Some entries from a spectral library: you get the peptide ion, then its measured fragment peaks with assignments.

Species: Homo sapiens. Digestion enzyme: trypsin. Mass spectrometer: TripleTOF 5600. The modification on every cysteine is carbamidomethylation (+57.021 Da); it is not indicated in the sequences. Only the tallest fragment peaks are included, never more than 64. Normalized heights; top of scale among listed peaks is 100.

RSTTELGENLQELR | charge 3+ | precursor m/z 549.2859
86.096 <25> [imm(L/I)], 102.054 <10> [imm(E)], 136.074 <12>, 175.114 <9>
187.073 <10> [int GE], 199.117 <8>, 215.136 <9>, 228.128 <8>
288.192 <12>, 288.204 <25> [y2], 364.190 <8> [b7-H2O^2], 417.233 <10>
417.252 <16> [y3], 418.250 <10>, 475.214 <9>, 528.266 <10>
528.290 <9> [y4-NH3], 531.282 <11>, 545.287 <18>, 545.308 <50> [y4]
545.333 <10>, 547.289 <13> [a5], 551.287 <10> [b10^2], 559.268 <9>
575.279 <100> [b5], 576.292 <8>, 658.366 <20>, 658.391 <21> [y5]
660.376 <10> [a6], 664.357 <10>, 668.366 <13>, 671.325 <8> [b6-NH3]
682.329 <8>, 688.340 <14>, 688.371 <34> [b6], 699.335 <9>
717.377 <11>, 735.396 <16>, 745.366 <15>, 745.388 <35> [b7]
754.414 <8> [y6-H2O], 755.394 <14> [y6-NH3], 772.413 <12>, 772.435 <40> [y6]
846.425 <17>, 874.417 <27> [b8], 874.441 <18>, 884.450 <10> [y7-NH3]
898.473 <16>, 901.453 <10>, 902.500 <10>, 911.469 <8>
940.474 <8> [y8-H2O], 941.445 <8>, 941.506 <19>, 942.469 <8>
958.464 <21>, 958.514 <28> [y8], 988.437 <13>, 988.479 <29> [b9]
1058.536 <13>
ID confidence: near certain

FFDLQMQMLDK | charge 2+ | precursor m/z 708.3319
86.094 <54> [imm(L/I)], 110.069 <33>, 120.077 <100> [imm(F)], 136.074 <25>
175.106 <36>, 177.101 <75>, 187.144 <30>, 197.128 <33>
205.098 <29>, 215.138 <33>, 221.126 <26>, 249.121 <25>
260.109 <26>, 262.115 <45>, 262.135 <26> [y2], 267.148 <54> [a2]
268.158 <37>, 272.142 <25>, 295.138 <29> [b2], 324.149 <29>
335.173 <22>, 357.184 <27>, 375.224 <41> [y3], 381.194 <41>
383.217 <33>, 388.168 <23>, 394.169 <25>, 410.179 <58> [b3]
431.173 <30>, 483.188 <25>, 506.244 <26>, 529.232 <22>
542.299 <54>, 572.243 <25>, 579.270 <26>, 597.276 <33>
629.296 <22>, 634.298 <31> [b5-NH3], 657.329 <74>, 726.409 <26>
742.382 <49>, 747.325 <23>, 756.394 <78>, 765.360 <38> [y6]
796.353 <25>, 807.351 <38>, 856.485 <52>, 873.448 <25>
875.349 <25>, 885.444 <96>, 893.416 <25> [y7], 938.437 <25>
956.471 <41>, 956.511 <53>, 957.444 <33>, 992.494 <22>
1006.532 <27>, 1007.503 <29>, 1121.517 <37> [y9], 1131.461 <22>
1202.544 <57>, 1261.573 <62>, 1303.589 <30>
ID confidence: near certain

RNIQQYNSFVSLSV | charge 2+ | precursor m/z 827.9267
86.096 <32> [imm(L/I)], 120.078 <72>, 136.076 <21> [imm(Y)], 173.129 <30>
187.105 <28> [y2-H2O], 201.121 <18>, 205.115 <59> [y2], 207.108 <25>
300.186 <19>, 316.158 <23>, 347.139 <18>, 384.224 <33>
494.233 <41> [b8-NH3^2], 503.260 <21>, 512.288 <58> [b4], 513.266 <20>
561.260 <20>, 567.772 <18> [b9-NH3^2], 613.358 <19>, 624.329 <18>
640.354 <35> [b5], 641.334 <27>, 651.822 <22>, 660.326 <23> [b11-H2O^2]
776.408 <30>, 803.388 <36>, 803.428 <56> [b6], 889.455 <17>
917.448 <54> [b7], 919.449 <18>, 968.473 <29>, 976.496 <76>
986.464 <35> [b8-H2O], 987.482 <51> [b8-NH3], 988.467 <26>, 1004.525 <18>
1005.456 <30>, 1005.487 <21>, 1005.513 <58>, 1107.544 <21>
1123.578 <26>, 1124.534 <48>, 1124.591 <46>, 1151.554 <18> [b9]
1152.505 <19>, 1152.555 <100>, 1152.589 <28>, 1222.614 <71>
1222.657 <21>, 1223.586 <39>, 1223.652 <40>, 1250.629 <25> [b10]
1251.623 <80>, 1251.682 <26>, 1310.621 <17>, 1310.666 <23>
1320.586 <18>, 1320.635 <26> [b11-NH3], 1320.673 <81>, 1337.673 <19> [b11]
1338.690 <34>, 1339.671 <23>, 1423.775 <29>
ID confidence: near certain